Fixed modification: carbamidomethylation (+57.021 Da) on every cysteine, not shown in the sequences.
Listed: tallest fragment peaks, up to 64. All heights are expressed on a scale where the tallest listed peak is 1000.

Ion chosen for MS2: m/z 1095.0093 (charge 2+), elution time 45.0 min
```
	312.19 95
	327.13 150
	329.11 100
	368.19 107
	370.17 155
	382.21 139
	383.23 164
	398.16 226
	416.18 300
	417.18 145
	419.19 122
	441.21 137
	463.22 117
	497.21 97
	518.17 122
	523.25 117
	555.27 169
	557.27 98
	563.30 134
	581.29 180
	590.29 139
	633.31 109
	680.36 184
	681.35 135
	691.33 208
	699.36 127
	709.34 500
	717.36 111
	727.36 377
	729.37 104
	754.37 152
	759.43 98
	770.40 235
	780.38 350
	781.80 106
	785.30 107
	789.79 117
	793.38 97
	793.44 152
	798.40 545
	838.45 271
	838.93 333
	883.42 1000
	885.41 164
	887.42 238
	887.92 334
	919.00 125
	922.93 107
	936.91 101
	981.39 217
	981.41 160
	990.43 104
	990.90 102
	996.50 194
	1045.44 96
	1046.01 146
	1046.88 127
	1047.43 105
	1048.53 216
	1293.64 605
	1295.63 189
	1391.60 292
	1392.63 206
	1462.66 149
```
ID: GADTAPTLAPEALPS(+79.97)QGEVER
Confidence: very likely
Elemental formula: C89H146N25O37P | Error: -0.4 ppm | Matched intensity: 53% | Cleavages seen: 6 of 20 | Protein match: Proline-, glutamic acid- and leucine-rich protein 1 (PELP1, Q8IZL8) | Neutral mass: 2188.004 Da | Order not shown by the fragments: G1-T4, P6-L8, P10-L13, P14-S15, Q16-R21
Peak labels: y6 = 717.36, y8 = 981.41, y12 = 1391.60, y13 = 1462.66, y16(2+) = 887.42, y17(2+) = 922.93, b5 = 416.18, b8 = 727.36, b9 = 798.40, y8-H3PO4 = 883.42, y9-H3PO4 = 996.50, y12-H3PO4 = 1293.64, y16-H3PO4(2+) = 838.45, b4-H2O = 327.13, b5-H2O = 398.16, b8-H2O = 709.34, b9-H2O = 780.38, a8 = 699.36, a9 = 770.40, precursor-H3PO4(2+) = 1046.01, int APTL = 383.23, y16(2+) M+1 = 887.92

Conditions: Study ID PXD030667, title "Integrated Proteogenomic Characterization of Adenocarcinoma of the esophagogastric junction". Organism of origin: Homo sapiens. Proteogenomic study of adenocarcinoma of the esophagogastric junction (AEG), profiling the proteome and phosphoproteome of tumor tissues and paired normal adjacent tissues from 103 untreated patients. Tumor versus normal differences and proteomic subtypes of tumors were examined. Digested with trypsin. Mass spectrometer used: autoflex.